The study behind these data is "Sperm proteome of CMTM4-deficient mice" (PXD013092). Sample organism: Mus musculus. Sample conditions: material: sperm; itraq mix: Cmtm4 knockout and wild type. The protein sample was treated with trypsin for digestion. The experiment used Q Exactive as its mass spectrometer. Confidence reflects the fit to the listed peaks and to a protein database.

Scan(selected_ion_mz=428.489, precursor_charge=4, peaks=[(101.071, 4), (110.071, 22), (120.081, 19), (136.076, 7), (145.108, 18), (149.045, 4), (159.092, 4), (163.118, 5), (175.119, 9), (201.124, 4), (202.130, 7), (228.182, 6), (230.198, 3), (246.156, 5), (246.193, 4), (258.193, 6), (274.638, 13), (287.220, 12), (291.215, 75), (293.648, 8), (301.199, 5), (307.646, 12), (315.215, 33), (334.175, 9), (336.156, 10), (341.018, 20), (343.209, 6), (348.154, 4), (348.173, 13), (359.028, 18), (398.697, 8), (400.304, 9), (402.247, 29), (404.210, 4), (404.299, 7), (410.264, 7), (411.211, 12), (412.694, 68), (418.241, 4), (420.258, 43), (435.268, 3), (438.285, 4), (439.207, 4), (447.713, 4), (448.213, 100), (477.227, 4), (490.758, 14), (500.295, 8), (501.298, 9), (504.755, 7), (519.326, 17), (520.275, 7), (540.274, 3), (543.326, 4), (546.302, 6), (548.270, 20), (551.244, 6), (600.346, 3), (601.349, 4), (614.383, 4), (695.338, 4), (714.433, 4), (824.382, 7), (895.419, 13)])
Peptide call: [+144.1021]-EHHFEAIALVEK[+144.1021] (prob. 99%)
Calculated monoisotopic mass: 1709.9344 Da
Matched intensity: 63%
Source protein: Aflatoxin B1 aldehyde reductase member 2 (Akr7a2, Q8CG76)
Taxon: Mus musculus
Observed mass: 1709.927 Da
Stretches of unproven order: E1-H2
Annotation:
* 291.215 = y1 +K[+144.1021]
* 420.258 = y2 +E
* 519.326 = y3 +V
* 411.211 = b2 +[+144.1021]-EH
* 548.270 = b3 +H
* 274.638 = b3++
* 695.338 = b4 +F
* 348.173 = b4++
* 824.382 = b5 +E
* 412.694 = b5++
* 895.419 = b6 +A
* 448.213 = b6++
* 504.755 = b7++ +I
* 540.274 = b8++ +A
* 402.247 = y2-H2O
* 500.295 = y8-NH3++
* 439.207 = b6-H2O++
* 246.156 = a1
* 520.275 = a3
* 348.154 = int. FEA
* 110.071 = Imm-H
* 120.081 = Imm-F
* 145.108 = tag ion